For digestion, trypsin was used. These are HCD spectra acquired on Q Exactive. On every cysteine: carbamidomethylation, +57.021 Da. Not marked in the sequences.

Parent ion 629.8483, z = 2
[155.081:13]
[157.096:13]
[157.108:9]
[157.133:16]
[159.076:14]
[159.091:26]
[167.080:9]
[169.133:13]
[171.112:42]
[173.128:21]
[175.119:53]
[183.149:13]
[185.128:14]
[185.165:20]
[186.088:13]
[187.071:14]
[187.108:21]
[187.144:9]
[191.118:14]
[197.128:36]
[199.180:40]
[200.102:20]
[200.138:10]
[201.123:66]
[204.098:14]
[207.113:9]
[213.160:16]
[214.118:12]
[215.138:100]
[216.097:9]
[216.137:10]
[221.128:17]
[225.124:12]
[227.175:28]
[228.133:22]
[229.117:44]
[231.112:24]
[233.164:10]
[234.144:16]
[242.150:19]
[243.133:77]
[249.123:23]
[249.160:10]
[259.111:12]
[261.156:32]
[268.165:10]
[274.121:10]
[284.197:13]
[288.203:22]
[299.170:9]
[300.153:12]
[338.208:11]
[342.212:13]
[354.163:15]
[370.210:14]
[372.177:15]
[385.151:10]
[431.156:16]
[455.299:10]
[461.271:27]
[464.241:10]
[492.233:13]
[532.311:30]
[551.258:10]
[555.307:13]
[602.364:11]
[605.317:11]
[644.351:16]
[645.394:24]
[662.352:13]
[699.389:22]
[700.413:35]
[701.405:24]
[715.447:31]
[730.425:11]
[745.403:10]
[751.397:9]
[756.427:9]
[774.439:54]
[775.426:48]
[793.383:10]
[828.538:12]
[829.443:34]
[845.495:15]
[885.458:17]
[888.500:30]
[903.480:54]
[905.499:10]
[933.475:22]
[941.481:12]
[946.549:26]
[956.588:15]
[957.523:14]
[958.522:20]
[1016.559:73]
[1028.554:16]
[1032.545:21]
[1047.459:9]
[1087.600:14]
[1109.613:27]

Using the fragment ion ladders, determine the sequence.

The precursor ion at m/z 629.8483 carries charge 2+, so its neutral mass is 1257.682 Da.

Reading from the C-terminal end, the y series starts at water plus a proton (19.018):
y2 261.156: +242.138 = a gap that could be E + L/I, or K + N
y4 461.271: +200.115 = a gap that could be L/I + S, or T + V
y5 532.311: +71.040 = A
y6 645.394: +113.083 = L/I
y7 774.439: +129.045 = E
y8 903.480: +129.041 = E
y9 1016.559: +113.079 = L/I
Delta (MH+ - last y): 242.13 = a gap that could be E + L/I, or K + N

In the b series, reading runs from the N-terminus and begins at a proton (1.007):
b2 243.133: +242.126 = a gap that could be E + L/I, or K + N
b? 885.458: +642.325 = an unread stretch
(MH+ - H2O) less the final b ion: 355.22 = an unread stretch

Given the precursor mass, the b ion at 885.458 and the y ion at 461.271 break bonds that are 87.03 apart: S
Given the precursor mass, the b ion at 885.458 and the y ion at 261.156 break bonds that are 113.08 apart: L/I

That gives (242.126 Da)LEELASL(242.138 Da); these steps do not settle the rest. Mass does not tell L from I, so L stands for either.

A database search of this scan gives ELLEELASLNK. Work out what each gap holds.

242.126: EL, 242.127 by calculation
242.138: NK, 242.138 by calculation
Total: 1257.682 Da calculated, 1257.682 Da from the precursor.

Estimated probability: 99%
Annotated peaks:
| m/z | ion |
|---|---|
| 261.156 | y2 |
| 461.271 | y4 |
| 532.311 | y5 |
| 645.394 | y6 |
| 774.439 | y7 |
| 903.480 | y8 |
| 1016.559 | y9 |
| 243.133 | b2 |
| 885.458 | b8 |
| 756.427 | y7-H2O |
| 225.124 | b2-H2O |
| 338.208 | b3-H2O |
| 215.138 | a2 |
| 372.177 | internal LEE |